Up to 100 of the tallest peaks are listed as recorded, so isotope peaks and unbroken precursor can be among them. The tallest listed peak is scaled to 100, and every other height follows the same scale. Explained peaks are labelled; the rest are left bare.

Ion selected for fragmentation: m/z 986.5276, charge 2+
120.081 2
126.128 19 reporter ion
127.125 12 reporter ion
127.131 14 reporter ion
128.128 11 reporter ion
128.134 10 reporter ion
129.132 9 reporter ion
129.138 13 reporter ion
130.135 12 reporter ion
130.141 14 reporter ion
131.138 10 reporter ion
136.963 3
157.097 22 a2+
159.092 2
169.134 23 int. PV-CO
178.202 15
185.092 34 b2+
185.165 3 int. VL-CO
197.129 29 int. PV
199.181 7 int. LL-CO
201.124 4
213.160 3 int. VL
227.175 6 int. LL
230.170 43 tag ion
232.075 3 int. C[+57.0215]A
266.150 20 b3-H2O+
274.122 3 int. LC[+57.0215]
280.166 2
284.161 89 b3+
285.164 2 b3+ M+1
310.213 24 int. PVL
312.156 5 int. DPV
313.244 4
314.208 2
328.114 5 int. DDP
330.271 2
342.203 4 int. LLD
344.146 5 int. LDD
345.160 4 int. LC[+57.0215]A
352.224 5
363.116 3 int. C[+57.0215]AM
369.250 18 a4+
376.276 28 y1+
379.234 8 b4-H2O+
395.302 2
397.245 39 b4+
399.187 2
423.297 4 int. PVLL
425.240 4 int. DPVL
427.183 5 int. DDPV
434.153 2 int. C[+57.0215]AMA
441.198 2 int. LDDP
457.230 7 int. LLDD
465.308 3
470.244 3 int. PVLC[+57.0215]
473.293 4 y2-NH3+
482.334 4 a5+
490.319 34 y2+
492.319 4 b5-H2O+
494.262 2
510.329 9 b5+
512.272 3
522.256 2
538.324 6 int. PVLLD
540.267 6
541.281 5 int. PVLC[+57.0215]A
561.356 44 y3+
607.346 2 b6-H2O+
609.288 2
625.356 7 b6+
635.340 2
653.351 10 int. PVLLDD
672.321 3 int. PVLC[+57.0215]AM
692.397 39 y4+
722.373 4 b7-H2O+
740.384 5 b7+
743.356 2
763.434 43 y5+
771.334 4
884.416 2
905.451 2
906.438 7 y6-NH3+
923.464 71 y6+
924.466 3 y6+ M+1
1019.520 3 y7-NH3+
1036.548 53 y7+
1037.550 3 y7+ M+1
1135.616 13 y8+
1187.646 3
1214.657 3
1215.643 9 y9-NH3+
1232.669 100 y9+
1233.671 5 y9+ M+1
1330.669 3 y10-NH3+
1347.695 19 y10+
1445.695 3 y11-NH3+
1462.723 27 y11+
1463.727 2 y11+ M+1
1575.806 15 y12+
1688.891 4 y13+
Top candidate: SPVLLDDPVLC[+57.0215]AMANK[+229.1629]
Chance of being right: 0.99
PTMs: carbamidomethylation on C11 and a TMT 6/10/11-plex tag on K16
Elemental formula: C83[13C]4H147N20[15N]O26S2
Calculated monoisotopic mass: 1971.0372 Da
Precursor mass error: +1.7 ppm
Backbone bonds with an ion: 14 of 15
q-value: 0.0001
Protein match: 3-alpha-hydroxysteroid dehydrogenase type 1 (Akr1c14, Q91WT7)
Residues: 232-247
Protein's organism: Mus musculus
Measured neutral mass: 1971.041 Da

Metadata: The sample was sourced from Mus musculus. Sample details: run type: fraction series; material: liver; genotype: Hlcs floxed; time: 24 h fasted; tmt mix: eGFP-injected control and iCre-injected Hlcs liver knockout; fraction: 1. Protein digestion was performed with trypsin. Spectra were recorded on Orbitrap Fusion Lumos using HCD fragmentation.